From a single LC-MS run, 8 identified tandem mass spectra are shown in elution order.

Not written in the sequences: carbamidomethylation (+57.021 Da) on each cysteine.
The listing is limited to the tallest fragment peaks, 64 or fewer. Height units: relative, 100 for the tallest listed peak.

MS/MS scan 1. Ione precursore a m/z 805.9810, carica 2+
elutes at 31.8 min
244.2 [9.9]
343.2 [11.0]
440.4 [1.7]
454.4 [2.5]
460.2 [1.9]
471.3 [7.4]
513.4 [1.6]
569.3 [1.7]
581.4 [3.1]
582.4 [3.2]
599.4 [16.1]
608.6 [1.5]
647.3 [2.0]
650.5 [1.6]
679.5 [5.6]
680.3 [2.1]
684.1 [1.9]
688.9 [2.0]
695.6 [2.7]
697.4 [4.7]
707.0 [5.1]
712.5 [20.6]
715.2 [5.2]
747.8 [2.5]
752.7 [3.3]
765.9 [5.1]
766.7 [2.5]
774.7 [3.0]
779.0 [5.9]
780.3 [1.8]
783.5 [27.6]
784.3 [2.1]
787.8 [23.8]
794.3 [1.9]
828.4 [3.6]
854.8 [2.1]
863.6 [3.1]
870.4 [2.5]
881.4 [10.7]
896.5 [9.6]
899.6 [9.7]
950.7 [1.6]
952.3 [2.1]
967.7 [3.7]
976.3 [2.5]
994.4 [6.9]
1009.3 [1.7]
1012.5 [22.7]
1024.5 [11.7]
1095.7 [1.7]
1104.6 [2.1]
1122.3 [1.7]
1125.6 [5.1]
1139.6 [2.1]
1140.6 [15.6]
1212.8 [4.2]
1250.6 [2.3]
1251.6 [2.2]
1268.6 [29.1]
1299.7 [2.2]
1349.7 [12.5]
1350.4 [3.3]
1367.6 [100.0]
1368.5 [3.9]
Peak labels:
1367.6 b14
1268.6 b13
783.5 y7
1012.5 b11
712.5 y6
599.4 y5
1140.6 b12
1349.7 b14-18
1024.5 y10
343.2 y3
881.4 b10-18
244.2 y2
899.6 b10
896.5 y8
471.3 y4
715.2 b8
707.0 y14(2+)
1125.6 y11
697.4 b8-18
1212.8 y12
1368.5 b14 isotope
967.7 y9
828.4 b9
582.4 y5-17
581.4 y5-18
1250.6 b13-18
1299.7 y13
784.3 y7 isotope
569.3 b6-18
Peptide: VVLSSTGALALQQVPK - almost certain, 99%

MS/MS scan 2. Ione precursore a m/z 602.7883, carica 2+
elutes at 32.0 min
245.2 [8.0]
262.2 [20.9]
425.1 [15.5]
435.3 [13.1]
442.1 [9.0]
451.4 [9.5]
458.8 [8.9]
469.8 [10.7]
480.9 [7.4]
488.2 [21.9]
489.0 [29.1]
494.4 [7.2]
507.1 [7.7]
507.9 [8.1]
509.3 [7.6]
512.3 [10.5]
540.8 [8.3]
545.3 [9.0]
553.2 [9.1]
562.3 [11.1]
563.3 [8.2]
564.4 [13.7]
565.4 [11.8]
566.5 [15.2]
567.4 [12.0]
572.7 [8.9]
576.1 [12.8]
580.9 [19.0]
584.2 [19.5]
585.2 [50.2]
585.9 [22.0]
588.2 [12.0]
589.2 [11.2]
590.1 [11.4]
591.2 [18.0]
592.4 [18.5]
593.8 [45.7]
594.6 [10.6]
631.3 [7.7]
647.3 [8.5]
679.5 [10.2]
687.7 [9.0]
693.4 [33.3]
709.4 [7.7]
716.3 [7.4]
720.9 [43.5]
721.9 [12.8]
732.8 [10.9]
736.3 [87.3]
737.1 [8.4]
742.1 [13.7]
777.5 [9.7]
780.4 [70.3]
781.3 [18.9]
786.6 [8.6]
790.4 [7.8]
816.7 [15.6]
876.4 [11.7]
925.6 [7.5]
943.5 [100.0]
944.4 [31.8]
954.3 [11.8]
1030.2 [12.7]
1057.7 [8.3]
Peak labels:
943.5 y7
780.4 y6
593.8 parent-18(2+)
693.4 y5
944.4 y7 isotope
262.2 b2
781.3 y6 isotope
564.4 y4
435.3 y3
512.3 b4
245.2 b2-17
925.6 y7-18
494.4 b4-18
Peptide: FNYSEEFLR - almost certain, 99%

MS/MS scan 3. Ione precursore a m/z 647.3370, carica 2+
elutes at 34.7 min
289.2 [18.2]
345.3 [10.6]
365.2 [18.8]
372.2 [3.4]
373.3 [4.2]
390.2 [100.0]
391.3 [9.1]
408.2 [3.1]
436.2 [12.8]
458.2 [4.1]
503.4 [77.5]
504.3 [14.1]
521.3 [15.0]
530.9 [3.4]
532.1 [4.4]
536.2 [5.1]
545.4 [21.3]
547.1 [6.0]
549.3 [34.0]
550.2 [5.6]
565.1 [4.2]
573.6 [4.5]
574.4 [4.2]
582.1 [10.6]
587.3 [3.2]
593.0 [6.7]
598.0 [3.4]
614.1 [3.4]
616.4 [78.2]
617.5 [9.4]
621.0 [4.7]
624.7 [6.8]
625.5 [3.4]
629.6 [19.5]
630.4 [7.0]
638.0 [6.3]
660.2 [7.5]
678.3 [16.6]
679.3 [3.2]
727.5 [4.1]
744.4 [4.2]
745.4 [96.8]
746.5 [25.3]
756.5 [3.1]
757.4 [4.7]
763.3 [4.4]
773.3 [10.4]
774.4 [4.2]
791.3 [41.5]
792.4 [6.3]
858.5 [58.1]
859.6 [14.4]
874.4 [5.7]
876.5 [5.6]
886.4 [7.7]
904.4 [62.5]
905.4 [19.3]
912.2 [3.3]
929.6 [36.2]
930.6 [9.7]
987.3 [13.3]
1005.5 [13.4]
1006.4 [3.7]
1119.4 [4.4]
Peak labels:
390.2 y3
745.4 y6
616.4 y5
503.4 y4
904.4 b8
858.5 y7
791.3 b7
929.6 y8
549.3 b5
746.5 y6 isotope
545.4 y9(2+)
905.4 b8 isotope
365.2 b3
289.2 y2
678.3 b6
521.3 a5
859.6 y7 isotope
504.3 y4 isotope
1005.5 b9
436.2 b4
773.3 b7-18
930.6 y8 isotope
617.5 y5 isotope
391.3 y3 isotope
886.4 b8-18
660.2 b6-18
792.4 b7 isotope
876.5 a8
550.2 b5 isotope
774.4 b7-18 isotope
727.5 y6-18
1006.4 b9 isotope
372.2 y3-18
679.3 b6 isotope
408.2 a4
Peptide: FGCALELITNR - almost certain, 99%

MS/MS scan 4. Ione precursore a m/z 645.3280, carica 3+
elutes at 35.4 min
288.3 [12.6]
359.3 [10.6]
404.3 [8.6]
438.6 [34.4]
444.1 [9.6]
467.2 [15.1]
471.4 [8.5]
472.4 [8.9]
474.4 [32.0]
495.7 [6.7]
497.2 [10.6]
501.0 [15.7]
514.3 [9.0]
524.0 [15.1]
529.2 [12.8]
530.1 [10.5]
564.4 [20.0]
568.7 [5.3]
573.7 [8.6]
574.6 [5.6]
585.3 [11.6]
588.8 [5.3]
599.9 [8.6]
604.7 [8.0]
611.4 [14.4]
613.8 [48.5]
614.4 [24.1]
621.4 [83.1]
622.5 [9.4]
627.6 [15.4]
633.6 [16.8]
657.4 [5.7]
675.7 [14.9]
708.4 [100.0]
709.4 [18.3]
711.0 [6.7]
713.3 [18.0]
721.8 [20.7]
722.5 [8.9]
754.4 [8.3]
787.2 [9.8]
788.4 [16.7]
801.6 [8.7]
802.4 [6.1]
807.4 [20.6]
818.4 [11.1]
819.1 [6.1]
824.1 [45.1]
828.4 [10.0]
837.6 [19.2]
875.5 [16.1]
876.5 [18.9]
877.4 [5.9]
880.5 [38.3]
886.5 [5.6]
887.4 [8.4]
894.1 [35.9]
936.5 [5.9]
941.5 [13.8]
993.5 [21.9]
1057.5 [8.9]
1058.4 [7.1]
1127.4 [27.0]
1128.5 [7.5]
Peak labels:
708.4 y6
621.4 y5
613.8 b12(2+)
824.1 b16(2+)
880.5 b17(2+)
474.4 y4
993.5 y9
807.4 y7
564.4 b11(2+)
709.4 y6 isotope
713.3 b7
788.4 b15(2+)
675.7 y12(2+)
611.4 y11(2+)
941.5 b9
288.3 y2
585.3 b6
818.4 y15(2+)
497.2 y9(2+) or b5-17
359.3 y3
828.4 b8
622.5 y5 isotope
514.3 b5
404.3 y7(2+)
471.4 b9(2+)
754.4 y14(2+)
604.7 b12-18(2+)
711.0 y13(2+)
936.5 y8
657.4 b13(2+)
Peptide: GLQQSAQDIGEVSFDAIR - almost certain, 99%

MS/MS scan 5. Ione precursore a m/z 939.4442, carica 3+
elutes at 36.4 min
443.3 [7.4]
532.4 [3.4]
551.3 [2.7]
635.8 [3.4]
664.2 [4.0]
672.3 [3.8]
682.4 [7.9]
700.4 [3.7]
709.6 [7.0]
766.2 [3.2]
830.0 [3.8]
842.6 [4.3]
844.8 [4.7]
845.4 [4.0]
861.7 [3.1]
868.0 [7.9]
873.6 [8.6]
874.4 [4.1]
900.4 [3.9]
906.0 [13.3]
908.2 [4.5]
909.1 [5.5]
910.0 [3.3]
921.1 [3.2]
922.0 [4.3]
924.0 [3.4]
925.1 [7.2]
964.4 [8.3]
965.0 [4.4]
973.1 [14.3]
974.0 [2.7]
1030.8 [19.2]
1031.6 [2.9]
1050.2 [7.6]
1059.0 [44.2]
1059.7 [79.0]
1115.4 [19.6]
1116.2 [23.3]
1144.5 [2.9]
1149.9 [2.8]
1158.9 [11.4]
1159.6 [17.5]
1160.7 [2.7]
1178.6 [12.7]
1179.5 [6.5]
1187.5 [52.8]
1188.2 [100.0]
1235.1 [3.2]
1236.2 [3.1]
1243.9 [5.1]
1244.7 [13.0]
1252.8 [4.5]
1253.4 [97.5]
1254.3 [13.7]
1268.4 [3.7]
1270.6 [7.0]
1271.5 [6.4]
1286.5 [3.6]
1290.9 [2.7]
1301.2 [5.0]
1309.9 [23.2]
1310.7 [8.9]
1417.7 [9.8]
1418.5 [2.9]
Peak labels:
1253.4 y23(2+)
1187.5 y22(2+)
1059.0 y19(2+)
1309.9 y24(2+)
1115.4 y20(2+)
1030.8 y18(2+)
973.1 y17(2+)
906.0 y25(3+)
1178.6 y22-18(2+)
1158.9 y21(2+)
1417.7 y12
873.6 y24(3+)
964.4 y17-18(2+) or y17-17(2+)
682.4 b7-18
443.3 b4
925.1 b18(2+)
1270.6 y11
1271.5 y11 isotope
909.1 y16(2+)
1286.5 b13
532.4 y5
766.2 y13(2+)
1418.5 y12 isotope
Peptide: TPIMGSIGDQQSALFGNMCFEKGEAK - almost certain, 99%

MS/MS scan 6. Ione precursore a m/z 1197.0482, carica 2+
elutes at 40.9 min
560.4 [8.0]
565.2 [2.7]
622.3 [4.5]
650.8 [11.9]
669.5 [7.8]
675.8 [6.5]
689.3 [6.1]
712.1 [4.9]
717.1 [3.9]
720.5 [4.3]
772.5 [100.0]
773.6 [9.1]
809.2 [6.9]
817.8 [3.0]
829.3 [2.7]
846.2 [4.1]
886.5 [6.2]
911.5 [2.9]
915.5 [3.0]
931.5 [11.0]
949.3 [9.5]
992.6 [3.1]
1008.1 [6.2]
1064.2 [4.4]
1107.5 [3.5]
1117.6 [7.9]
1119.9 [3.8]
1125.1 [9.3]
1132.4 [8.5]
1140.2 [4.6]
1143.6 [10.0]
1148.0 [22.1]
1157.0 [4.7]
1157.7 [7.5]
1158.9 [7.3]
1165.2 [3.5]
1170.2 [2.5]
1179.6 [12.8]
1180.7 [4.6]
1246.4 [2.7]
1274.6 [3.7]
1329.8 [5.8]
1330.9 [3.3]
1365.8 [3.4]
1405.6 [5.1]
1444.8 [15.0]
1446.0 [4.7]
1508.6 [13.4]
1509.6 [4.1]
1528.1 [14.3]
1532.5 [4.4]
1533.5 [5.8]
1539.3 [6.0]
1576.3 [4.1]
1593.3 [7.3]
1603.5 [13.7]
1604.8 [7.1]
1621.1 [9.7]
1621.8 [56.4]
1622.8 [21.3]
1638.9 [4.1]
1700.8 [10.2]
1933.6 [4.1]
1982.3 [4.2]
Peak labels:
772.5 y7
1621.8 b13
1622.8 b13 isotope
1444.8 y12
1508.6 b12
931.5 b8-18
1700.8 b14-18
1143.6 y10
949.3 b8
773.6 y7 isotope
560.4 y5
689.3 b6
1329.8 y11
1446.0 y12 isotope
1509.6 b12 isotope
1330.9 y11 isotope
Peptide: DVEDTELFDWEEIPDVSAQR - highly likely, 90%

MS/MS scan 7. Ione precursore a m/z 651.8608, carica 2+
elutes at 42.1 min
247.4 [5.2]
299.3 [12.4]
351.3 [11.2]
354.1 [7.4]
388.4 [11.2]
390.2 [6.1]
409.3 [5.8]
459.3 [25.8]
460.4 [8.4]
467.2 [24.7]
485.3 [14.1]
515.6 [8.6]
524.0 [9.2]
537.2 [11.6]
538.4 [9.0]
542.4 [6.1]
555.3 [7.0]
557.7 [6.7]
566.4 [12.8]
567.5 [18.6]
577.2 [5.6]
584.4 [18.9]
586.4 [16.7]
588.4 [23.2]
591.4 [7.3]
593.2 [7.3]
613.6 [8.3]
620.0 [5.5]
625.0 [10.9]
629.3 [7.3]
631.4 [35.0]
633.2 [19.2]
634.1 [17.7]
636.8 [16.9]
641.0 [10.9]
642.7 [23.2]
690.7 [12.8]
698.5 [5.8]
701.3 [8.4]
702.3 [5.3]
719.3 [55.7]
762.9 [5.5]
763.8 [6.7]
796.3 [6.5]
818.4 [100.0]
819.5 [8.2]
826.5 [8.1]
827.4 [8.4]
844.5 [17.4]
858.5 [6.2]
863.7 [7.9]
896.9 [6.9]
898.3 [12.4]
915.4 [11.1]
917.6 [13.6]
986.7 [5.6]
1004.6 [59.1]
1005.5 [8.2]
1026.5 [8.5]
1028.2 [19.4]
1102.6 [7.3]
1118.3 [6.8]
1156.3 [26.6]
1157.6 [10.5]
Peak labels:
818.4 y7
1004.6 y9
719.3 y6
459.3 y4
467.2 b5-18
588.4 y5
584.4 b6
844.5 b8
485.3 b5
917.6 y8
566.4 b6-18
299.3 b3
388.4 y3
915.4 b9
460.4 y4 isotope
827.4 b8-17
819.5 y7 isotope
1005.5 y9 isotope
826.5 b8-18
698.5 b7-17
986.7 y9-18
Peptide: NALSVVMEALQK - almost certain, 99%

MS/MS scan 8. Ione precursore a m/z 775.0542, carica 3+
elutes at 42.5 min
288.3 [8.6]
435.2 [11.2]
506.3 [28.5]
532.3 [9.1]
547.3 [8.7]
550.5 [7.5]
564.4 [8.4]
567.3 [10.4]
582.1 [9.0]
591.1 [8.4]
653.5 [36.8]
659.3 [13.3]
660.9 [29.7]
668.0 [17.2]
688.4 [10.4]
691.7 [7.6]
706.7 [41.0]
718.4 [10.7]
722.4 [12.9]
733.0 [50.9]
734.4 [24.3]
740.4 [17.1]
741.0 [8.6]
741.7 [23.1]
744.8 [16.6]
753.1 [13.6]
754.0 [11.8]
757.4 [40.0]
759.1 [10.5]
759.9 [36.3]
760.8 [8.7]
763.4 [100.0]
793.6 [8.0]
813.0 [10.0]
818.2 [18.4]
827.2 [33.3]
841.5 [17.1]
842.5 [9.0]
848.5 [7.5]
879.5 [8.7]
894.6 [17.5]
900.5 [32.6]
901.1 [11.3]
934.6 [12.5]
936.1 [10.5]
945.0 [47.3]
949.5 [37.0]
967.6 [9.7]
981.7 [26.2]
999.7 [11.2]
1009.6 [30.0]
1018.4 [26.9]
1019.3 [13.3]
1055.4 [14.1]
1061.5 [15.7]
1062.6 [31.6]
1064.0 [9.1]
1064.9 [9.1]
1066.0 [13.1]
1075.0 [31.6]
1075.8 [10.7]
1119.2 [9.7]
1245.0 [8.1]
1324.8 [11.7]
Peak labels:
763.4 a8
733.0 b15-18(2+)
945.0 b19(2+)
706.7 b14(2+)
949.5 b10
653.5 y5
827.2 b17-18(2+)
900.5 b18-18(2+)
1075.0 b21(2+)
1062.6 b11
1009.6 b20-18(2+)
506.3 y4
1018.4 b20(2+)
734.4 b7
740.4 y6
841.5 y7
1066.0 b21-18(2+)
722.4 y6-18
1324.8 b13
435.2 y3
999.7 y19(2+) or y9
936.1 b19-18(2+)
532.3 b5-18 or b11(2+)
842.5 y7 isotope
288.3 y2
550.5 b5
Peptide: (pyro)-QTISHLAGSALFDSATSFAM(ox)IR - almost certain, 99%

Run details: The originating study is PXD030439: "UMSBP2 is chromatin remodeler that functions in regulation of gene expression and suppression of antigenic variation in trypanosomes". Sample source (organism): Trypanosoma brucei. The study examines whether the Trypanosoma brucei zinc-finger protein UMSBP2 acts as a chromatin remodeler. Proteins binding UMSBP2 were captured from cell lysate on an affinity column carrying UMSBP2, eluted with high salt, separated by SDS-PAGE, and gel bands were identified by LC-MS/MS. Experimental condition: material: cell lysate; treatment: affinity pull-down with TbUMSBP2 bait; extract: high-salt eluate, SDS-PAGE gel band, tryptic digest. Cleavage enzyme: trypsin. The fragmentation method was CID, and the measurements were made on LTQ Orbitrap. Fragment tolerance: 0.5 m/z.